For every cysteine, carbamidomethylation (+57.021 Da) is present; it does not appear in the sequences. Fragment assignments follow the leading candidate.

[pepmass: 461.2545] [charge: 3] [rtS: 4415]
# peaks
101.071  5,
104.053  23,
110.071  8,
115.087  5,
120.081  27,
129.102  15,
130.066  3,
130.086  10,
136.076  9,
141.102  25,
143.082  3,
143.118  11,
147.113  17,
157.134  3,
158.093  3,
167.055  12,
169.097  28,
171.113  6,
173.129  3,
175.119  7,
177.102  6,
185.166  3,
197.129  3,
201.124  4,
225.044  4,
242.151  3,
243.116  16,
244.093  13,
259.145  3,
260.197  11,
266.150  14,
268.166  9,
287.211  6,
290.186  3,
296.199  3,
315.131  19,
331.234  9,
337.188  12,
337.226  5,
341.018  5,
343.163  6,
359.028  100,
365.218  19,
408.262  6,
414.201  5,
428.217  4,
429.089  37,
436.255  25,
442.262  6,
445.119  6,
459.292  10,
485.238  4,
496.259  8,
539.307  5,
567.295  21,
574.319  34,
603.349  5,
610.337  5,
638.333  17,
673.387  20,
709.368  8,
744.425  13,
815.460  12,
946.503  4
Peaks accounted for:
m/z 101.071: Imm-Q
m/z 104.053: Imm-M
m/z 115.087: AA-CO internal
m/z 129.102: y1-H2O
m/z 130.086: y1-NH3
m/z 141.102: a2
m/z 143.082: AA internal
m/z 143.118: AV-CO internal
m/z 147.113: y1
m/z 169.097: b2
m/z 171.113: AV internal
m/z 242.151: AAV internal
m/z 244.093: DQ internal
m/z 260.197: y2
m/z 266.150: b3
m/z 268.166: PAV internal
m/z 315.131: DQA internal
m/z 331.234: y3
m/z 337.188: b4
m/z 343.163: VDQ internal
m/z 365.218: PPAV internal
m/z 408.262: a5
m/z 414.201: AVDQ internal
m/z 428.217: DQAL internal
m/z 436.255: b5
m/z 442.262: y4-NH3
m/z 459.292: y4
m/z 496.259: PPAVM internal
m/z 567.295: b6
m/z 574.319: y5
m/z 610.337: a7
m/z 638.333: b7
m/z 673.387: y6
m/z 709.368: b8
m/z 744.425: y7
m/z 815.460: y8
m/z 946.503: y9
Ranking:
1. APPAVMAAVDQALK (confident)
PTMs: none; Monoisotopic mass: 1380.7435 Da; Backbone bonds with an ion: 12 of 13; Protein: Peroxisomal 2,4-dienoyl-CoA reductase [(3E)-enoyl-CoA-producing] (DECR2, Q9NUI1); Location: 89-102; Precursor neutral mass: 1380.742 Da; Order not shown by the fragments: A1-P2

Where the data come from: Species of origin: Homo sapiens. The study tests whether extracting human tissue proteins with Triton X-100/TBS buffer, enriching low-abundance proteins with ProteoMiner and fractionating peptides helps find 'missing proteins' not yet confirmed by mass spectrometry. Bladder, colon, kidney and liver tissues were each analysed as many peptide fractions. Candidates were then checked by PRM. Conditions of this sample: material: liver tissue; method: LC-MS/MS, Q Exactive HF. Enzyme used for proteolysis: trypsin. MS/MS fragmentation: HCD.